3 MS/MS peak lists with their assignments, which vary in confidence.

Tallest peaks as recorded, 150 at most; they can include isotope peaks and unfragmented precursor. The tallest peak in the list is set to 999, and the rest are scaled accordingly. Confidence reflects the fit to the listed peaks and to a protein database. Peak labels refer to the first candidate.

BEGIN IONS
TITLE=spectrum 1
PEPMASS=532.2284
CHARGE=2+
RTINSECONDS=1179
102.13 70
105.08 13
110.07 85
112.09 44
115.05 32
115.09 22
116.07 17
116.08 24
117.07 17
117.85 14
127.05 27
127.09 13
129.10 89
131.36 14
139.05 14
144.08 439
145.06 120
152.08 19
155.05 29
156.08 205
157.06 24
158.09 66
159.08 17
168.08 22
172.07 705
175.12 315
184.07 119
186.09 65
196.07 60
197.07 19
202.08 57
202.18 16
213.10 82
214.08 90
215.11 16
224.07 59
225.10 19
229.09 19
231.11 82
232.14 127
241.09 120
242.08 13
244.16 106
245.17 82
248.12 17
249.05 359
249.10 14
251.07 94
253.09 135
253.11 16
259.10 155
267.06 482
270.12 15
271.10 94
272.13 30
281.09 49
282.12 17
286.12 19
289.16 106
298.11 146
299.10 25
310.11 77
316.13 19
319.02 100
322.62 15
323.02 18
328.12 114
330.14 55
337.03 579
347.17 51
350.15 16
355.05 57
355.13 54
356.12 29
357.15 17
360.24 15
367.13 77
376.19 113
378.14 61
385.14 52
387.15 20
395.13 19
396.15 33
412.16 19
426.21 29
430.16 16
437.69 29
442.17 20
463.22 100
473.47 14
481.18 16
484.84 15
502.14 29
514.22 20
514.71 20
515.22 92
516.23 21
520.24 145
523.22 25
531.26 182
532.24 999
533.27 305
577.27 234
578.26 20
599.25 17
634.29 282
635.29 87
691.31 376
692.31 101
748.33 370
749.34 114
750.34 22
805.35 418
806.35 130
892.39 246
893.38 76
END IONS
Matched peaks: 175.12 y1, 232.14 y2, 289.16 y3, 376.19 y4, 463.22 y5, 520.24 y6, 577.27 y7, 634.29 y8, 691.31 y9, 748.33 y10, 805.35 y11, 892.39 y12, 115.05 b1, 172.07 b2, 259.10 b3, 316.13 b4, 430.16 b6, 158.09 y1-NH3, 215.11 y2-NH3, 272.13 y3-NH3, 437.69 y12-H2O^2, 241.09 b3-H2O, 298.11 b4-H2O, 355.13 b5-H2O, 412.16 b6-H2O, 144.08 a2, 231.11 a3, 523.22 precursor-H2O^2, 117.07 int(GS-CO), 127.05 int(GS-H2O), 145.06 int(GS), 184.07 int(GSG-H2O), 202.08 int(GSG), 229.09 int(GGGG), 112.09 imm. R-NH3, 635.29 y8 isotope, 692.31 y9 isotope, 749.34 y10 isotope, 750.34 y10 2nd isotope, 806.35 y11 isotope
Ranked matches:
#1 (+57.02)-GGSGGGGGGSSGGR (prob. 80%)

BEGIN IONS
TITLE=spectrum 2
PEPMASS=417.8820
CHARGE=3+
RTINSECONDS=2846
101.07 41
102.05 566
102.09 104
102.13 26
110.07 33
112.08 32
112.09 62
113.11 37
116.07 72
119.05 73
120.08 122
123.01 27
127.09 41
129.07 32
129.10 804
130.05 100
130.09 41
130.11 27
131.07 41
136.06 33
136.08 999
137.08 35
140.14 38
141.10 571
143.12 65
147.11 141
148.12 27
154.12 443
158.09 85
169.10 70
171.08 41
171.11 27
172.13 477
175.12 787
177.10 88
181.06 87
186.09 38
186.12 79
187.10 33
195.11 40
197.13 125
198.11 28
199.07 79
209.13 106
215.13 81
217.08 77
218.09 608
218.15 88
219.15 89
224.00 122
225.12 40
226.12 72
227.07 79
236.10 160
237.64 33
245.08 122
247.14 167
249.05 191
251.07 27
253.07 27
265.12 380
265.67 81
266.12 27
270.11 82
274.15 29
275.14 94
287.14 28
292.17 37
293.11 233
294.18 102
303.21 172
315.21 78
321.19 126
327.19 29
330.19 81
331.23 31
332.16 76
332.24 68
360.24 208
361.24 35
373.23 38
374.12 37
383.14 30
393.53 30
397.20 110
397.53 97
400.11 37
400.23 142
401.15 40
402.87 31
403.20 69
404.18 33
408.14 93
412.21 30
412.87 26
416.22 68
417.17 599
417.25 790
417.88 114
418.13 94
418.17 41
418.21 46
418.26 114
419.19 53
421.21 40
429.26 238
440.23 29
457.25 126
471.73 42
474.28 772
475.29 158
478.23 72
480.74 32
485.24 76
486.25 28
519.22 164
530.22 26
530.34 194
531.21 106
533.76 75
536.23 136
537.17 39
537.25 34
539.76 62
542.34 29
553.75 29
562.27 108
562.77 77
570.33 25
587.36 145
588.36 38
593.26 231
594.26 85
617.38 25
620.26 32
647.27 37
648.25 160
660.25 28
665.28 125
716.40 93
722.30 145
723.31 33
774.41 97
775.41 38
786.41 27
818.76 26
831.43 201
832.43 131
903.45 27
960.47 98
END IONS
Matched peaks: 175.12 y1, 360.24 y2, 474.28 y3, 237.64 y3^2, 587.36 y4, 294.18 y4^2, 716.40 y5, 831.43 y6, 416.22 y6^2, 960.47 y7, 480.74 y7^2, 562.27 y8^2, 292.17 b2, 421.21 b3, 536.23 b4, 665.28 b5, 158.09 y1-NH3, 457.25 y3-NH3, 570.33 y4-NH3, 471.73 y7-H2O^2, 553.75 y8-NH3^2, 274.15 b2-H2O, 275.14 b2-NH3, 404.18 b3-NH3, 647.27 b5-H2O, 648.25 b5-NH3, 412.21 precursor-NH3^3, 417.88 precursor^3, 374.12 int(EDE), 408.14 int(YED), 102.05 imm. E, 112.09 imm. R-NH3, 136.08 imm. Y, 137.08 imm. Y isotope, 361.24 y2 isotope, 418.21 precursor^3 isotope, 475.29 y3 isotope, 562.77 y8^2 isotope, 588.36 y4 isotope, 832.43 y6 isotope
Ranked matches:
#1 KYEDEINK(+57.02)R (prob. 75%)

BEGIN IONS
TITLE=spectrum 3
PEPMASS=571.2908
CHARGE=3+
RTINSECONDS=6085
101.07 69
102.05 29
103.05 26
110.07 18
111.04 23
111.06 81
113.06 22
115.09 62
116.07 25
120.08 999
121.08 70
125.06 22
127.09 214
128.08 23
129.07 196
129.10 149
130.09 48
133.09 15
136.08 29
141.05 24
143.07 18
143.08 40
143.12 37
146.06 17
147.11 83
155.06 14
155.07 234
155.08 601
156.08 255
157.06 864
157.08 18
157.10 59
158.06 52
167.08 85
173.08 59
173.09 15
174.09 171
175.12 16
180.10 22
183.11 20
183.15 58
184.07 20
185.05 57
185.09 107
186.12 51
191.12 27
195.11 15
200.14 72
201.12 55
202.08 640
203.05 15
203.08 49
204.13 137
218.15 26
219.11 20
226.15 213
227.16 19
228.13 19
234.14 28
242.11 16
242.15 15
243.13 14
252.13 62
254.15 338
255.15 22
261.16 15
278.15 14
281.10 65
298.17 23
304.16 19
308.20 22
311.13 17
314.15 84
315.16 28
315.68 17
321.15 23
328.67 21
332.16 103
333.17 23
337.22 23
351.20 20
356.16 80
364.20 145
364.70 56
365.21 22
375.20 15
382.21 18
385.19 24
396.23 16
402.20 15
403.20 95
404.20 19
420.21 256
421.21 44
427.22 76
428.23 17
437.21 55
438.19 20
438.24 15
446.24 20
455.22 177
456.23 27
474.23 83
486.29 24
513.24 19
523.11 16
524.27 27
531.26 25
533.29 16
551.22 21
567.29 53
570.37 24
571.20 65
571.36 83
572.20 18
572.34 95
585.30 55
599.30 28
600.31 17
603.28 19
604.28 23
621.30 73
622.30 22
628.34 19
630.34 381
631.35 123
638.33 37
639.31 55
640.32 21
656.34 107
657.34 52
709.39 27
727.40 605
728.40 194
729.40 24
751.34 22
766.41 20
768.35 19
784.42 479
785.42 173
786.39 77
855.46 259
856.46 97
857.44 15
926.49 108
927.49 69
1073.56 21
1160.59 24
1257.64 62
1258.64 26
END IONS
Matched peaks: 147.11 y1, 204.13 y2, 333.17 y3, 420.21 y4, 533.29 y5, 630.34 y6, 315.68 y6^2, 727.40 y7, 364.20 y7^2, 784.42 y8, 855.46 y9, 428.23 y9^2, 926.49 y10, 1073.56 y11, 1160.59 y12, 1257.64 y13, 202.08 b2, 356.16 b4, 455.22 b5, 639.31 b7, 786.39 b8, 129.10 y1-H2O, 130.09 y1-NH3, 186.12 y2-H2O, 315.16 y3-H2O, 402.20 y4-H2O, 709.39 y7-H2O, 766.41 y8-H2O, 184.07 b2-H2O, 437.21 b5-H2O, 621.30 b7-H2O, 768.35 b8-H2O, 174.09 a2, 101.07 int(AG-CO), 115.09 int(AA-CO), 127.09 int(PG-CO), 129.07 int(AG), 143.08 int(AA), 155.08 int(PG), 157.10 int(GV), 167.08 int(SP-H2O), 183.11 int(IS-H2O), 185.09 int(SP), 191.12 int(FA-CO), 195.11 int(PP), 201.12 int(IS), 219.11 int(FA), 242.11 int(SPG), 252.13 int(GPP), 254.15 int(PGV), 298.17 int(PIS), 308.20 int(PPI), 314.15 int(PSF-H2O), 332.16 int(PSF), 351.20 int(PGVP), 403.20 int(PSFA), 438.24 int(PGVPS), 474.23 int(PSFAA), 524.27 int(PPISE), 531.26 int(PSFAAG), 585.30 int(PGVPSF), 102.05 imm. E, 120.08 imm. F, 121.08 imm. F isotope, 203.08 b2 isotope, 255.15 int(PGV) isotope, 364.70 y7^2 isotope, 404.20 int(PSFA) isotope, 456.23 b5 isotope, 622.30 b7-H2O isotope, 631.35 y6 isotope, 640.32 b7 isotope, 728.40 y7 isotope, 729.40 y7 2nd isotope, 785.42 y8 isotope, 856.46 y9 isotope, 927.49 y10 isotope, 1258.64 y13 isotope
Ranked matches:
#1 (+57.02)-GSPGVPSFAAGPPISEGK (prob. 70%)

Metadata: The material is from Homo sapiens. Tape-stripped stratum corneum; RapiGest extraction with sonication and heating, TCEP reduction, iodoacetamide alkylation, trypsin digestion, Oasis HLB desalting; label-free LC-MS/MS on Q Exactive. The protein sample was treated with trypsin for digestion. The fragmentation method was HCD, and the measurements were made on Q Exactive.